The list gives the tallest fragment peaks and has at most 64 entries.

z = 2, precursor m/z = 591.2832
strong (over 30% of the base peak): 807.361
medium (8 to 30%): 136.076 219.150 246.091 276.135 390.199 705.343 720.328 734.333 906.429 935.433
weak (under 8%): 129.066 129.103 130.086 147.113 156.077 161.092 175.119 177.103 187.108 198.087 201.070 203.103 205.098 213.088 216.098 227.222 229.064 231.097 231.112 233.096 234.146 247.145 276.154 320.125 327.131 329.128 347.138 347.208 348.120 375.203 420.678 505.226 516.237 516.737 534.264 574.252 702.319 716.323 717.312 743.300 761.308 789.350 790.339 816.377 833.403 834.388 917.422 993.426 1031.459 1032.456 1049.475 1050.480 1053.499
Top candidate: AGFVSEGSNSAR, 0.99
Modifications: none; Monoisotopic mass: 1180.5473 Da; Precursor error: +3.9 ppm; Backbone bonds with an ion: 6 of 11; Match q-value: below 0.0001; From protein: Uridylate-specific endoribonuclease (si:dkey-222f8.3, B3DK73); Position in protein: 40-51; Neutral mass: 1180.552 Da; Stretches of unproven order: A1-G2, E6-G7, S8-A11
Peaks accounted for:
129.066: b2
175.119: y1
177.103: int(GF-CO)
187.108: int(VS)
205.098: int(GF)
219.150: int(FV-CO)
247.145: int(FV)
276.135: b3
347.208: a4
375.203: b4
534.264: y5
702.319: y7-H2O
720.328: y7
789.350: y8-H2O
790.339: y8-NH3
807.361: y8
906.429: y9
1053.499: y10
Probably mixed in: MNTELSDGGEK (2+, m/z 590.76): y1 147.113, b2 246.091, y2 276.154, b3 347.138, y4 390.199, y5 505.226, y7 705.343, y8 834.388, y9 935.433, y10 1049.475

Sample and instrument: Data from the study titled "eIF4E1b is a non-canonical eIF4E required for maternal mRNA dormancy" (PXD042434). Species of origin: Danio rerio. The enzyme used for digestion was trypsin. Spectra were acquired by HCD fragmentation.